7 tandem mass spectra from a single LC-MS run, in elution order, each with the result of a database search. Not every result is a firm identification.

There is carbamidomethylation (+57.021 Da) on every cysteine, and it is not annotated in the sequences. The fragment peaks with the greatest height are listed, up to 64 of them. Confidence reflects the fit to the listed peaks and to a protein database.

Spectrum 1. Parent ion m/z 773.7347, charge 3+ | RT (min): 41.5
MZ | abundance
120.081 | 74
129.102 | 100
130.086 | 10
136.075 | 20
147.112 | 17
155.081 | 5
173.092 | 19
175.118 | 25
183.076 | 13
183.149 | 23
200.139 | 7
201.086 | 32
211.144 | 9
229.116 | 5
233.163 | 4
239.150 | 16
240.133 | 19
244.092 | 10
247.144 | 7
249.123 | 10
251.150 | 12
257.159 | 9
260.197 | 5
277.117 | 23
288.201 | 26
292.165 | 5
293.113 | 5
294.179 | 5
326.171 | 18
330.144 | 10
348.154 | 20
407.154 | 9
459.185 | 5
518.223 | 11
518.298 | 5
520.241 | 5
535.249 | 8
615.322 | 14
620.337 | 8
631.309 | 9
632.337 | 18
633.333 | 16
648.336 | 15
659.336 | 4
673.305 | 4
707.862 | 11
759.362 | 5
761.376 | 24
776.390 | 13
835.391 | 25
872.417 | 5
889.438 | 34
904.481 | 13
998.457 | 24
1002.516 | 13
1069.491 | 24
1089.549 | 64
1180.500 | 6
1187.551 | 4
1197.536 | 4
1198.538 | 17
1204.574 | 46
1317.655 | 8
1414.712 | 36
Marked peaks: y1 = 175.118, y2 = 288.201, y4 = 518.298, y5 = 632.337, y6 = 761.376, y7 = 889.438, y8 = 1002.516, y9 = 1089.549, y10 = 1204.574, y11 = 1317.655, y11^2 = 659.336, y12 = 1414.712, y12^2 = 707.862, y16^3 = 633.333, b2 = 292.165, b4 = 535.249, b5 = 648.336, b6 = 776.390, b7 = 904.481, b10^2 = 615.322, y7-NH3 = 872.417, y10-NH3 = 1187.551, b4-NH3 = 518.223, b5-NH3 = 631.309, b6-NH3 = 759.362, a5 = 620.337, internal PL-CO = 183.149, internal PL = 211.144, internal LN[+0.9840] = 229.116, internal EN = 244.092, internal QK = 257.159, internal YE = 293.113, internal PLN[+0.9840] = 326.171, internal YEN = 407.154, internal YENI = 520.241, immonium Y = 136.075
Peptide candidates:
- KYENIQKPLN[+0.9840]SIQENTELR with an M+1 precursor 0.90
Formula: C100H164N28O35; Share of listed intensity explained: 52%

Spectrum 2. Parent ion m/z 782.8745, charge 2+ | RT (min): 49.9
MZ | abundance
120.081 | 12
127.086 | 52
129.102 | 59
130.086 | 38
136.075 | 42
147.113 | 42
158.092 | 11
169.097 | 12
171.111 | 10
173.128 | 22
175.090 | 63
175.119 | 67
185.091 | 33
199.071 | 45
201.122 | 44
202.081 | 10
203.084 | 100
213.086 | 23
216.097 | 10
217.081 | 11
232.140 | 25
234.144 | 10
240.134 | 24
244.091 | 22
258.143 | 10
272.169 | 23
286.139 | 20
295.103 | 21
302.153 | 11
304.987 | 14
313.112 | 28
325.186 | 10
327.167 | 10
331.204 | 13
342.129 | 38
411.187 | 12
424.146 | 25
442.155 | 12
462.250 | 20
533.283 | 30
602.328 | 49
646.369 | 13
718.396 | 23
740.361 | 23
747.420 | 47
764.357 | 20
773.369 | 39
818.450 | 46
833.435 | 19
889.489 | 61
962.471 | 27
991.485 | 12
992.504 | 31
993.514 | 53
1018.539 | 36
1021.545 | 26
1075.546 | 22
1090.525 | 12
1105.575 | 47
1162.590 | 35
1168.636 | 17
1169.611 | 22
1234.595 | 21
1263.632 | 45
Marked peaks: y1 = 175.119, y2 = 232.140, y3 = 331.204, y4 = 462.250, y5 = 533.283, y6 = 646.369, y7 = 747.420, y8 = 818.450, y9 = 889.489, y10 = 1018.539, y11 = 1105.575, y12 = 1234.595, b4-NH3 = 313.112, b5-NH3 = 442.155, a2 = 158.092, p-H2O^2 = 773.369, internal GGS = 202.081, internal AMV = 302.153
Peptide candidates:
- QGGSESEAATLAMVGR with an M+1 precursor 0.99
Formula: C62H106N20O25S; Share of listed intensity explained: 29%; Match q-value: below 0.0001

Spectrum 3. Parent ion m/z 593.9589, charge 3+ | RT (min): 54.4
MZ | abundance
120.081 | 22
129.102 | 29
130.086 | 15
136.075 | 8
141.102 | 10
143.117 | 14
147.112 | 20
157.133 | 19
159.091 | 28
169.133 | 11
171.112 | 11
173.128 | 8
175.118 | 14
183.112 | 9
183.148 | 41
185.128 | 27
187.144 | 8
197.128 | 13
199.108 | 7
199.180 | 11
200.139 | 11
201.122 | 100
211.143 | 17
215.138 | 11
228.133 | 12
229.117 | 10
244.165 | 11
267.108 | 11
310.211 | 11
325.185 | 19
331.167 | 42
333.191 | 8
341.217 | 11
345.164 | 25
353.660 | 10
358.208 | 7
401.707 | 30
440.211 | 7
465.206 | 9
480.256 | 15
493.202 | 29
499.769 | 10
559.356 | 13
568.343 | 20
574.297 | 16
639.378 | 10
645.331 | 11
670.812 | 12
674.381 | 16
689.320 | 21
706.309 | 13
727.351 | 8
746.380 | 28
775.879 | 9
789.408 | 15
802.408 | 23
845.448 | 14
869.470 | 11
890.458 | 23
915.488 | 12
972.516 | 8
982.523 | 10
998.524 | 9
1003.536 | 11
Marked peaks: y1 = 147.112, y2 = 333.191, y5 = 574.297, y6 = 645.331, y7 = 746.380, y8 = 845.448, y12^2 = 670.812, y13^2 = 727.351, y14^2 = 775.879, b2 = 229.117, y1-H2O = 129.102, y1-NH3 = 130.086, a2 = 201.122, internal PIN = 325.185, internal PIND = 440.211, internal PINDEH = 706.309, immonium W = 159.091
Peptide candidates:
- DLPINDEHVTAGPSWK with an M+1 precursor 0.99
Formula: C79H119N21O26; Share of listed intensity explained: 33%; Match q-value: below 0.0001

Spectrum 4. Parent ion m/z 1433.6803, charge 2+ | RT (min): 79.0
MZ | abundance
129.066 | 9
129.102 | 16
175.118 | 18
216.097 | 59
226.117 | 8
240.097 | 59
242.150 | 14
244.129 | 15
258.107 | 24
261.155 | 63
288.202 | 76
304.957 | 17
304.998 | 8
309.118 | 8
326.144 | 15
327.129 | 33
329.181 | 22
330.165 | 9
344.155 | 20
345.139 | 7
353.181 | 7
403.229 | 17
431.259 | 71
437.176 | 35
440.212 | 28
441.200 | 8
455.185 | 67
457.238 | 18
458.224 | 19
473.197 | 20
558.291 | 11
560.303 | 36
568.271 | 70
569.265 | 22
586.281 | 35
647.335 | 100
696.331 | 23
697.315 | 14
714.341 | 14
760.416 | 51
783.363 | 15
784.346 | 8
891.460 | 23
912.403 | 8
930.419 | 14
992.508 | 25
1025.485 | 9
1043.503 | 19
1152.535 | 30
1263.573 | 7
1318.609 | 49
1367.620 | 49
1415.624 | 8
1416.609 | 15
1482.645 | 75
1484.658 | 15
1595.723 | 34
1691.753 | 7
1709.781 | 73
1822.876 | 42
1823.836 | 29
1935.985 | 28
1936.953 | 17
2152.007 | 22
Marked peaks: y2 = 261.155, y4 = 431.259, y5 = 560.303, y6 = 647.335, y7 = 760.416, y8 = 891.460, y9 = 992.508, y10 = 1152.535, y12 = 1367.620, y13 = 1482.645, y14 = 1595.723, y15 = 1709.781, y16 = 1822.876, y19 = 2152.007, b2 = 258.107, b3 = 345.139, b4 = 473.197, b5 = 586.281, b6 = 714.341, b8 = 930.419, b9 = 1043.503, y1-H2O = 129.102, y2-NH3 = 244.129, y11-NH3 = 1263.573, y15-H2O = 1691.753, b2-H2O = 240.097, b3-H2O = 327.129, b4-H2O = 455.185, b5-H2O = 568.271, b6-H2O = 696.331, b6-NH3 = 697.315, b7-H2O = 783.363, b7-NH3 = 784.346, b8-H2O = 912.403, b9-H2O = 1025.485, internal QS = 216.097, internal QL = 242.150, internal QSQ-H2O = 326.144, internal SQL = 329.181, internal SEL = 330.165, internal QSQ = 344.155, internal QSQL = 457.238, internal LQSE = 458.224
Peptide candidates:
- EQSQLQSELLNIDSQCTMLSEGINK with an M+1 precursor 0.99
Formula: C117H197N33O46S2; Share of listed intensity explained: 76%; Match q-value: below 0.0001

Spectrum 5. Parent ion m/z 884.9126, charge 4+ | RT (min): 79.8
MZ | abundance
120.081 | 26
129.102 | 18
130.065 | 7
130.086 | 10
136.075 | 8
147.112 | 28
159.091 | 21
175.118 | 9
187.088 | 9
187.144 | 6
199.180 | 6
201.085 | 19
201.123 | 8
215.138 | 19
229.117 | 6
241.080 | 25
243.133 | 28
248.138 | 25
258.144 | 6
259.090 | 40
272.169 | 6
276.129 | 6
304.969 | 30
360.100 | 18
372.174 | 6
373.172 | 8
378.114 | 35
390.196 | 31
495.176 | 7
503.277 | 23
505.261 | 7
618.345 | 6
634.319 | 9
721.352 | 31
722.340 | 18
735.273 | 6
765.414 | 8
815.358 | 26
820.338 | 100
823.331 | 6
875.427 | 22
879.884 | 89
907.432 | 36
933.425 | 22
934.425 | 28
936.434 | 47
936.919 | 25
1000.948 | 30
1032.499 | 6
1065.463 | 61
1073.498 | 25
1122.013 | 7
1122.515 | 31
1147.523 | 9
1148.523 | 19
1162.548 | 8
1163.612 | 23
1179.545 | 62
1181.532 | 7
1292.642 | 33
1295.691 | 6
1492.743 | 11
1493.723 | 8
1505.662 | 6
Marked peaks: y1 = 147.112, y3 = 390.196, y4 = 503.277, y5 = 634.319, y6 = 721.352, y7 = 907.432, y9 = 1122.515, y10 = 1179.545, y11 = 1292.642, b9 = 1073.498, b13^2 = 722.340, b15^2 = 815.358, b16^2 = 879.884, b17^2 = 936.434, b18^2 = 1000.948, b19^2 = 1065.463, b20^2 = 1122.013, y1-H2O = 129.102, y1-NH3 = 130.086, y2-H2O = 258.144, y3-NH3 = 373.172, y3-NH3^2 = 187.088, internal AE = 201.085, internal EV-CO = 201.123, internal EI-CO = 215.138, internal EV = 229.117, internal EE-H2O = 241.080, internal EI = 243.133, internal EE = 259.090, internal EEI = 372.174, immonium W = 159.091
Peptide candidates:
- HRDEVVAEHPDASGEEIEELLGSQWSMLNEK with an M+2 precursor 0.99
Formula: C150H232N42O55S; Share of listed intensity explained: 61%; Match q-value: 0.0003

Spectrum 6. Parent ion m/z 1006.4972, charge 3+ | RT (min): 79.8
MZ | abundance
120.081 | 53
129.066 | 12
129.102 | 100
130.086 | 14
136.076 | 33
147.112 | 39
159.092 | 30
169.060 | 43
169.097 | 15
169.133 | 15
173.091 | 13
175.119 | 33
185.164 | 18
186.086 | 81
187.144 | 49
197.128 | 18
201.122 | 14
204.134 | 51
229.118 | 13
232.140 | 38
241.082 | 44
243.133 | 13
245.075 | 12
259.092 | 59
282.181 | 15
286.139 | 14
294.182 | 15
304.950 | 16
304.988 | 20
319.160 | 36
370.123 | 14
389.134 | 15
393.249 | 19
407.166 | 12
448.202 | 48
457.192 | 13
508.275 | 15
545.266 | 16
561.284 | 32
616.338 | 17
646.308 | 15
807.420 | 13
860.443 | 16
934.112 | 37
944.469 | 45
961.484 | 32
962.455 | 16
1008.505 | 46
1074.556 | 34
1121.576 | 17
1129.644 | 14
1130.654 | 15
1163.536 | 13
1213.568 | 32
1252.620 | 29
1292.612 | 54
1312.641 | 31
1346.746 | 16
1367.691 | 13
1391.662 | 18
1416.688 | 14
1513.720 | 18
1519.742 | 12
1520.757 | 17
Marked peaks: y1 = 147.112, y2 = 204.134, y3 = 319.160, y4 = 448.202, y5 = 561.284, y7 = 860.443, y11 = 1292.612, y12 = 1391.662, y13 = 1519.742, y25^3 = 944.469, b2 = 186.086, y1-H2O = 129.102, y1-NH3 = 130.086, b2-NH3 = 169.060, internal PPV = 294.182, internal PPVV = 393.249, internal PPVVD = 508.275, immonium Y = 136.076, immonium W = 159.092, y13 iso1 = 1520.757
Peptide candidates:
- GQPPVVDGELYNEVKVEESSWLIEDGK with an M+1 precursor 0.85
Formula: C134H206N32O47; Share of listed intensity explained: 42%; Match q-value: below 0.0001

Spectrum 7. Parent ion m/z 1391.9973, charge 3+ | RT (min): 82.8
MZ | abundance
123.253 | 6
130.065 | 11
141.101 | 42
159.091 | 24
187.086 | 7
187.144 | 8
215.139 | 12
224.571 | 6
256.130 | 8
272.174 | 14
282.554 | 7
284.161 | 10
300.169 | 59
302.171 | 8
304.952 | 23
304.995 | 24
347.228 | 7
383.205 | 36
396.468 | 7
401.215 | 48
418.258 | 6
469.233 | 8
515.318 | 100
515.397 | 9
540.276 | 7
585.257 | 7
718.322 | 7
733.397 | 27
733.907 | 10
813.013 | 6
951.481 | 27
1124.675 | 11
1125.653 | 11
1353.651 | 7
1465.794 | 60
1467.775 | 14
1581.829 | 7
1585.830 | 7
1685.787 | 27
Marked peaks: y3 = 347.228, y4 = 418.258, y5 = 515.318, y10 = 1124.675, y13 = 1465.794, y13^2 = 733.397, b2 = 300.169, b3 = 401.215, b3-H2O = 383.205, a2 = 272.174, internal TL-CO = 187.144, internal TL = 215.139, internal PAS = 256.130, internal TLS-H2O = 284.161, internal TLS = 302.171, immonium W = 159.091
Peptide candidates:
- LWTLSANDMEDDSVDLIDSDELLDPEDLKRPDPASLK with an M+3 precursor 0.60

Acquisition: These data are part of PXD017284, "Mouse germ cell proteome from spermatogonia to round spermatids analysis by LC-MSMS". The biological source of the sample is Mus musculus. Conditions of this sample: material: male germ cells; fraction: fraction 1. Protease: trypsin. MS/MS on Q Exactive HF, fragmentation by HCD.